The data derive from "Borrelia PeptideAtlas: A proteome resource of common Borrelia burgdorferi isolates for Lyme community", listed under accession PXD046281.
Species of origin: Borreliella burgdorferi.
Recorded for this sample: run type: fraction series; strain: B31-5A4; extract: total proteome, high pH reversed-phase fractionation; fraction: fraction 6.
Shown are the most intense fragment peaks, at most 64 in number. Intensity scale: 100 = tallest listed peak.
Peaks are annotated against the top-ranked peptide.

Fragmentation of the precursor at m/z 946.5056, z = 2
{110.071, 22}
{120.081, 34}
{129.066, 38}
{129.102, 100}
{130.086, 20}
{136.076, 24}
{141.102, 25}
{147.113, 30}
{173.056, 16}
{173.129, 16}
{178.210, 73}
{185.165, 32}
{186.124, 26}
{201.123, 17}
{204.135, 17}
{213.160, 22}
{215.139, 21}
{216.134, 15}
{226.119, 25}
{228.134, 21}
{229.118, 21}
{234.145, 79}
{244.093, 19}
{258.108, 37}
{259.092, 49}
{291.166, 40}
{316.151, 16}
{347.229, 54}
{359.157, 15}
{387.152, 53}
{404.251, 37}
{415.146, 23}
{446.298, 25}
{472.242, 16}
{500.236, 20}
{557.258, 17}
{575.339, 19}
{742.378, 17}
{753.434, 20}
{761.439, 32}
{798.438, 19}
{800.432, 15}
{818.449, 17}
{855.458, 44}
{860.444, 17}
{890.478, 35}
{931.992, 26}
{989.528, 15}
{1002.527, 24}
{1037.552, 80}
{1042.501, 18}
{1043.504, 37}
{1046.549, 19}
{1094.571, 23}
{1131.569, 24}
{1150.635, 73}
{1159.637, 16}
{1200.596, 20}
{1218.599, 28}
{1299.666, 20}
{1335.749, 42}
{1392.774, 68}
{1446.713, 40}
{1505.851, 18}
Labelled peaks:
mz,ion
147.113,y1
234.145,y2
347.229,y3
1392.774,y12
1505.851,y13
753.434,y13(2+)
129.066,b2
258.108,b3
387.152,b4
500.236,b5
129.102,y1-H2O
130.086,y1-NH3
216.134,y2-H2O
359.157,a4
472.242,a5
316.151,internal N(deam)LS
120.081,imm(F)
Proposed peptide: GAEELDKLFKAVEN(deam)LSK
How sure: 0.99
Elemental formula: C84H138N20O29
Cleavages seen: 7 of 16
Precursor neutral mass: 1890.997 Da